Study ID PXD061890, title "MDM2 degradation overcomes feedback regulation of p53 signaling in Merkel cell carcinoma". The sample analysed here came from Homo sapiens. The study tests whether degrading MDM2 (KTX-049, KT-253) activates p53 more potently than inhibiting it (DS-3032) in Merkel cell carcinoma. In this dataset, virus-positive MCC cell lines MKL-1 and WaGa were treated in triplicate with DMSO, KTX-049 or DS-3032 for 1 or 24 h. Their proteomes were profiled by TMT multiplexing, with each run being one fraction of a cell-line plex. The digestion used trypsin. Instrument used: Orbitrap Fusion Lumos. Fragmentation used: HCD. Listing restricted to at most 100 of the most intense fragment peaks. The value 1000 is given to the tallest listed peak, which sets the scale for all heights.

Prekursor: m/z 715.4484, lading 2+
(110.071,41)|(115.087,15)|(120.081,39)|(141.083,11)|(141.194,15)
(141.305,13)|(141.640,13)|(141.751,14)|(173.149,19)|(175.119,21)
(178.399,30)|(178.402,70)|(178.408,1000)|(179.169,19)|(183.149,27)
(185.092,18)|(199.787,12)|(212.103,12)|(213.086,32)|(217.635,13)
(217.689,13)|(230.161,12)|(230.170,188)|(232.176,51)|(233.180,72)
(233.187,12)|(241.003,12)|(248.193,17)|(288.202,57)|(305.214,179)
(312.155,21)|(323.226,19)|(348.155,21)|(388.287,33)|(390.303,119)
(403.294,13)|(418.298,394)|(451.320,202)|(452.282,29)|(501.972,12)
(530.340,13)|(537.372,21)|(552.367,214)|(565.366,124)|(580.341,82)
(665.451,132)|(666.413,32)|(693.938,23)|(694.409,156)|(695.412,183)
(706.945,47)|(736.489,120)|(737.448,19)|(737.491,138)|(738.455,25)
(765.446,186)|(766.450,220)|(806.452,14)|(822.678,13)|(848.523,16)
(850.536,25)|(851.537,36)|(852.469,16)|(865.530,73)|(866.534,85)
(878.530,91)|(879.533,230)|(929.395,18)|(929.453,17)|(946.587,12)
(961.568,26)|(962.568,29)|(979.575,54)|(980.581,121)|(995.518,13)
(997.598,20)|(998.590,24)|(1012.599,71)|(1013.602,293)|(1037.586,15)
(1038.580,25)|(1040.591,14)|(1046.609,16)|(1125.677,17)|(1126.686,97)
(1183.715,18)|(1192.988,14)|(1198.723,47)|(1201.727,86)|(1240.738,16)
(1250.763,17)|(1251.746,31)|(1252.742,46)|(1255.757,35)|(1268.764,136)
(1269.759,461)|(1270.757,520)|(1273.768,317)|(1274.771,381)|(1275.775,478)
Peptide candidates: {"[TMTpro]-LFEALTK[TMTpro]": "almost certain"}
Modifications: a TMTpro tag on the N-terminus and a TMTpro tag on K7; Theoretical neutral mass: 1428.8837 Da; Intensity explained: 27%; Bond coverage: 6 of 6; From protein: tRNA pseudouridine(38/39) synthase (PUS3, Q9BZE2); Residues: 93-99; Order taken from the database: none
Peaks accounted for: 451.32 y1 | 552.37 y2 | 665.45 y3 | 736.49 y4 | 865.53 y5 | 1012.60 y6 | 418.30 b1 | 565.37 b2 | 694.41 b3 | 765.45 b4 | 878.53 b5 | 979.58 b6 | 961.57 b6-H2O | 390.30 a1 | 537.37 a2 | 666.41 a3 | 737.45 a4 | 850.54 a5 | 348.16 int. FEA | 120.08 immonium F | 305.21 intact tag | 962.57 b6-H2O M+1